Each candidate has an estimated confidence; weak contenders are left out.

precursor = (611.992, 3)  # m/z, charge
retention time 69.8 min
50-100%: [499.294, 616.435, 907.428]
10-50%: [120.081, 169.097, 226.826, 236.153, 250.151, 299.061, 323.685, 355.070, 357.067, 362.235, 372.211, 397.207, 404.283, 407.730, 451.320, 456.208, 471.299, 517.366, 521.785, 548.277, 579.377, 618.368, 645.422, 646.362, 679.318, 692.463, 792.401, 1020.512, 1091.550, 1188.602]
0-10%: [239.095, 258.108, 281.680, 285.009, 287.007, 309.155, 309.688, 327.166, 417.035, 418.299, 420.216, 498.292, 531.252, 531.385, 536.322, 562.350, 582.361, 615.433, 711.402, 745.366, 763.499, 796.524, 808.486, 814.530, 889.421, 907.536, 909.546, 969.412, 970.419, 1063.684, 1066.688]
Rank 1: (tmtpro)-GHFPAIDIMQSASR
Posterior probability: 0.99
PTMs: a TMTpro tag on the N-terminus | Elemental formula: C74[13C]7H129N21[15N]2O23S | Monoisotopic mass: 1832.9528 Da | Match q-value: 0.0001 | Protein match: Flagellum-specific ATP synthase (fliI, Q6MHY3) | Protein positions: 347-360 | Species: Bdellovibrio bacteriovorus
Matched peaks: 120.081 -> immonium F, 169.097 -> internal PA, 250.151 -> b2^2+, 323.685 -> b3^2+, 362.235 -> b1, 372.211 -> b4^2+, 397.207 -> internal PAID, 407.730 -> b5^2+, 420.216 -> y4, 471.299 -> a2, 499.294 -> b2, 521.785 -> b7^2+, 531.252 -> y5-NH3, 548.277 -> y5, 618.368 -> a3, 646.362 -> b3, 679.318 -> y6, 792.401 -> y7, 889.421 -> y8-H2O, 907.428 -> y8, 1020.512 -> y9, 1091.550 -> y10, 1188.602 -> y11
Likely interfering peptide: (tmtpro)-VLVPTQEAIQK(tmtpro) (3+, m/z 612.05): 451.320 -> y1, 517.366 -> b2, 579.377 -> y2, 616.435 -> b3, 692.463 -> y3, 763.499 -> y4, 814.530 -> b5

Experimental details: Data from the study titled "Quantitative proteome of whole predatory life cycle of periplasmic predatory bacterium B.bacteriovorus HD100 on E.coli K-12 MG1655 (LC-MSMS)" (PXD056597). The biological material was derived from Bdellovibrio bacteriovorus HD100. Conditions of this sample: strain: HD100 and K-12 MG1655; material: cell pellet; genotype: wild type; medium: Ca/HEPES buffer. The digest was prepared with trypsin. MS instrument: Orbitrap Fusion Lumos.